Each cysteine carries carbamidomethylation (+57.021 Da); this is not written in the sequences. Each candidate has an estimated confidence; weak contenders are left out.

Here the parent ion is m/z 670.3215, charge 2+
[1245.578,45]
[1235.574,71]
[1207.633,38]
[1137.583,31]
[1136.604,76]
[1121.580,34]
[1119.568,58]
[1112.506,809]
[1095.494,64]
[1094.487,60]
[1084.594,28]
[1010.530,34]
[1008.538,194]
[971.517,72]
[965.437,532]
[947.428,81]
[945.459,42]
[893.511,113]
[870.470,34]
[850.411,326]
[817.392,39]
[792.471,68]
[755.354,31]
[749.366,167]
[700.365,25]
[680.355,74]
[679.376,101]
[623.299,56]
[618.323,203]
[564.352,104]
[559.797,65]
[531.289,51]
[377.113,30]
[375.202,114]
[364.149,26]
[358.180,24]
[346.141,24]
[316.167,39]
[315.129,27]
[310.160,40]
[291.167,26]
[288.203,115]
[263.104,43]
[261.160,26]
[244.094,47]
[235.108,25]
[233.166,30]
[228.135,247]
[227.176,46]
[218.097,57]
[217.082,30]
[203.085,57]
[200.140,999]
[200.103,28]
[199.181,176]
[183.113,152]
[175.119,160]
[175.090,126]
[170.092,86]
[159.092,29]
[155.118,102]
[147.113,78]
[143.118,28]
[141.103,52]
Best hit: NLFDTMSNELR - 0.99
Modifications: none
Theoretical neutral mass: 1338.6238 Da
Mass error: +3.5 ppm
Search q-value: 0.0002
Precursor neutral mass: 1338.628 Da
Order not fixed by the main ion series: N1-L2, N8-E9
Peak assignments:
175.119	y1
200.140	a2
217.082	internal-DT
228.135	b2
233.166	internal-LF-CO
235.108	internal-FD-CO
244.094	internal-NE
261.160	internal-LF
263.104	internal-FD
288.203	y2
346.141	internal-FDT-H2O
358.180	b3-NH3
364.149	internal-FDT
375.202	b3
531.289	y4
618.323	y5
749.366	y6
850.411	y7
947.428	y8-H2O
965.437	y8
1094.487	y9-H2O
1095.494	y9-H2O 13C
1112.506	y9
Likely also present: IICDTYGGWGAHGGGAFSGK, 3+, precursor 670.98. Ions: y1 147.113, b2 227.176, y3 291.167, y9 817.392, y11 945.459, y14 1245.578

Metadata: Sample details: organism: Plasmodium falciparum; strain: NF54; extract: streptavidin pull-down of biotinylated proteins; method: nanoLC-MS/MS Orbitrap Exploris 480 DDA positive mode. Proteolysis: trypsin. Fragmentation method: HCD.